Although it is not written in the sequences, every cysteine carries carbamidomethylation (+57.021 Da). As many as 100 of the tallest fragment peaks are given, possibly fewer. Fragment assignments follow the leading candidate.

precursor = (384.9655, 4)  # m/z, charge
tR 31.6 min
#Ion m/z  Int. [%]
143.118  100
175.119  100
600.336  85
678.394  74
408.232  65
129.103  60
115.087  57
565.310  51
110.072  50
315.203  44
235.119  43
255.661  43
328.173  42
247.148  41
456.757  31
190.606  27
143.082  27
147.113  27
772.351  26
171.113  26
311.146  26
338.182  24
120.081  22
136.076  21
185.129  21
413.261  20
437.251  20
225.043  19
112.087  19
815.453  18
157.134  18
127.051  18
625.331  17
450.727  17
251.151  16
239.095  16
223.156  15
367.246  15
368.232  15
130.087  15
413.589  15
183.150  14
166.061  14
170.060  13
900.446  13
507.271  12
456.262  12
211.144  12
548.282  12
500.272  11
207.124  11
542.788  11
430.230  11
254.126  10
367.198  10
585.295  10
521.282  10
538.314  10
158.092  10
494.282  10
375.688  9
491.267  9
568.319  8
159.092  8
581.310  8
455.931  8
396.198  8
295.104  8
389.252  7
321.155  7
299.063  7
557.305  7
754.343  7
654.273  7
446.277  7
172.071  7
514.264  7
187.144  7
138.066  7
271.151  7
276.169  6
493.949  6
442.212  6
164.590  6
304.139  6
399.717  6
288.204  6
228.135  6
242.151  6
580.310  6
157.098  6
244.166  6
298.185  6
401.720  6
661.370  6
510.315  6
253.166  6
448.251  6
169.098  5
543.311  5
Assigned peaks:
110.072: imm(H)
112.087: imm(R-NH3)
136.076: imm(Y)
158.092: y1-NH3
164.590: b3^2
172.071: b2
175.119: y1
311.146: b3-NH3
321.155: y2-NH3
328.173: b3
338.182: y2
367.246: int RPL
399.717: y6-NH3^2
408.232: y6^2
430.230: b8^2
437.251: y3
455.931: y11^3
456.262: y11^3 isotope
456.757: y7^2
491.267: y8-H2O^2
493.949: y12^3
494.282: y12^3 isotope
500.272: y8^2
510.315: a5
521.282: b5-NH3
538.314: b5
548.282: y4-NH3
565.310: y4
600.336: b11^2
661.370: y5-NH3
678.394: y5
815.453: y6
Assignment: GNRPLSPHLQVYR, confident
Explained intensity: 42%
Bond coverage: 11 of 12
Taxon: Paracoccus denitrificans
Precursor neutral mass: 1535.833 Da
Looks chimeric with: AALKEEFGYK/3 at m/z 385.87, with b2 143.082, y1 147.113, y3 367.198, y4 514.264, y6 772.351, y7 900.446

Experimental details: Sample source (organism): Paracoccus denitrificans PD1222. Recorded for this sample: strain: PD1222; material: cells; time: mid-exponential phase; extract: SDS lysate, tryptic peptides (SP3). Digestion was done with trypsin. The data come from Q Exactive.